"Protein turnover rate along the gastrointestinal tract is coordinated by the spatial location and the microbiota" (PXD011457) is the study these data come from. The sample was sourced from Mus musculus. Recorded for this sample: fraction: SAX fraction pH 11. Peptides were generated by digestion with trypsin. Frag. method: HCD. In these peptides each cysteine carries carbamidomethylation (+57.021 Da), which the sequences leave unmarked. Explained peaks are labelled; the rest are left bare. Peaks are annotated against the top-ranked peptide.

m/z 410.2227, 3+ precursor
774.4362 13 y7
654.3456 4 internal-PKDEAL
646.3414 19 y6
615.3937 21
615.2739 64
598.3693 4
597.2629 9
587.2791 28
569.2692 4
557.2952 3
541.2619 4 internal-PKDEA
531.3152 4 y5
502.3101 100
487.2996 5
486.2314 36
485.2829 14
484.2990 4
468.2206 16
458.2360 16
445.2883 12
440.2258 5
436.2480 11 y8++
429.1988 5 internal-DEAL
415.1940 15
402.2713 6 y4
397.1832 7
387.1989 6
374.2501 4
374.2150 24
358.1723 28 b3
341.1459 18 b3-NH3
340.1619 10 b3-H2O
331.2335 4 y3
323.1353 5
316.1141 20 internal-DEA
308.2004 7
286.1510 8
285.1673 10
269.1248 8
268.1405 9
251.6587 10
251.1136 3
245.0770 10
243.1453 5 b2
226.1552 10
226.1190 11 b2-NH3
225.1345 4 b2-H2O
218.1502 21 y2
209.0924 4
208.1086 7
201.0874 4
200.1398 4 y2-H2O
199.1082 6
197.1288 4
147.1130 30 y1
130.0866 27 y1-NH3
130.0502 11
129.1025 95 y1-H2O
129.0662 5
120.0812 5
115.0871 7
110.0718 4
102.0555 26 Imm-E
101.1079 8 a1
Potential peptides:
#1 KNDPKDEALAK (confidence 0.99)
Modified residues: none
Calculated mass: 1227.6459 Da
Explained intensity: 41%
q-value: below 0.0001
Taxon: Mus musculus
Observed mass: 1227.646 Da
Residues whose order the peaks leave open: K1-N2